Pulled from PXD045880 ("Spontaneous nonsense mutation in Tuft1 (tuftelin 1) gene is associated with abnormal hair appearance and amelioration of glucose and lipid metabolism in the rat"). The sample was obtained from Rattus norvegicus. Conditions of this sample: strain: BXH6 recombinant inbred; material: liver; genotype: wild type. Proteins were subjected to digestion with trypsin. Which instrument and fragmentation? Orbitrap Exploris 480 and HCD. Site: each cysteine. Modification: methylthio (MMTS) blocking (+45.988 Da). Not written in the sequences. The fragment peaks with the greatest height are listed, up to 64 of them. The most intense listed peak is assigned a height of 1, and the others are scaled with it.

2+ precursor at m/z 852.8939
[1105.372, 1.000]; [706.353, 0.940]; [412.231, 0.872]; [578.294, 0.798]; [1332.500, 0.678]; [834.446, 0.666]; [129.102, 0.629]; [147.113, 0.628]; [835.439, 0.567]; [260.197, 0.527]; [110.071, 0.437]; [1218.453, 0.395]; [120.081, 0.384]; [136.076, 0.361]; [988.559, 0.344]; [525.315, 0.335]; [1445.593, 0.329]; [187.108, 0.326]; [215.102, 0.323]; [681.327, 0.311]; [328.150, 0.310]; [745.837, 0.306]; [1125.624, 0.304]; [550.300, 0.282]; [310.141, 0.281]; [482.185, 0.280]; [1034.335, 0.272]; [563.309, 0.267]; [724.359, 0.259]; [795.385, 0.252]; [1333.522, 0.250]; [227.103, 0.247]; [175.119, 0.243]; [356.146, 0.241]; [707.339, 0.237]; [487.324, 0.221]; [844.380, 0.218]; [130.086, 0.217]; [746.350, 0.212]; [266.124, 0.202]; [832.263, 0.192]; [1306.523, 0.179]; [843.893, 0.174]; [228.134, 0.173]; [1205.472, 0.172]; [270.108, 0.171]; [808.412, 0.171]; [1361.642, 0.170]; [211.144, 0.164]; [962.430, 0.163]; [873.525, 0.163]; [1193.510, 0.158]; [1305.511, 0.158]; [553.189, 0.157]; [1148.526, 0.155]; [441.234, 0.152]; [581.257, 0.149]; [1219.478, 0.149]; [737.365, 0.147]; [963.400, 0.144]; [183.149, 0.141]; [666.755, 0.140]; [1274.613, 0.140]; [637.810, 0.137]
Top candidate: DVESCHDMAALNILK
Probability correct: 0.99
Competing matches: none found
PTMs: only the fixed ones
Molecular formula: C70H117N19O24S3
Calculated mass: 1703.7681 Da
Mass error: +3.0 ppm
Explained intensity: 48%
Bonds covered: 13 of 14
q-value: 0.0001
Protein match: Double-stranded RNA-binding protein Staufen homolog 1 (Stau1, Q66HP4)
Location: 514-528
Species: Rattus norvegicus
Residues the ladder does not order: M8-A9
Ions assigned:
[1105.372, 1.000] = b10; [706.353, 0.940] = n/a; [412.231, 0.872] = n/a; [578.294, 0.798] = n/a; [1332.500, 0.678] = b12; [834.446, 0.666] = n/a; [129.102, 0.629] = y1-H2O; [147.113, 0.628] = y1; [835.439, 0.567] = n/a; [260.197, 0.527] = y2; [110.071, 0.437] = imm(H); [1218.453, 0.395] = b11; [120.081, 0.384] = n/a; [136.076, 0.361] = n/a; [988.559, 0.344] = y9; [525.315, 0.335] = n/a; [1445.593, 0.329] = b13; [187.108, 0.326] = a2; [215.102, 0.323] = b2; [681.327, 0.311] = y12++; [328.150, 0.310] = n/a; [745.837, 0.306] = y13++; [1125.624, 0.304] = y10; [550.300, 0.282] = n/a; [310.141, 0.281] = n/a; [482.185, 0.280] = n/a; [1034.335, 0.272] = b9; [563.309, 0.267] = y10++; [724.359, 0.259] = n/a; [795.385, 0.252] = y14++; [1333.522, 0.250] = n/a; [227.103, 0.247] = n/a; [175.119, 0.243] = n/a; [356.146, 0.241] = n/a; [707.339, 0.237] = n/a; [487.324, 0.221] = y4; [844.380, 0.218] = p-NH3++; [130.086, 0.217] = y1-NH3; [746.350, 0.212] = n/a; [266.124, 0.202] = n/a; [832.263, 0.192] = b7; [1306.523, 0.179] = n/a; [843.893, 0.174] = p-H2O++; [228.134, 0.173] = int. LN; [1205.472, 0.172] = n/a; [270.108, 0.171] = n/a; [808.412, 0.171] = n/a; [1361.642, 0.170] = y12; [211.144, 0.164] = n/a; [962.430, 0.163] = n/a; [873.525, 0.163] = y8; [1193.510, 0.158] = n/a; [1305.511, 0.158] = n/a; [553.189, 0.157] = b10++; [1148.526, 0.155] = n/a; [441.234, 0.152] = n/a; [581.257, 0.149] = n/a; [1219.478, 0.149] = n/a; [737.365, 0.147] = n/a; [963.400, 0.144] = n/a; [183.149, 0.141] = n/a; [666.755, 0.140] = b12++; [1274.613, 0.140] = y11; [637.810, 0.137] = y11++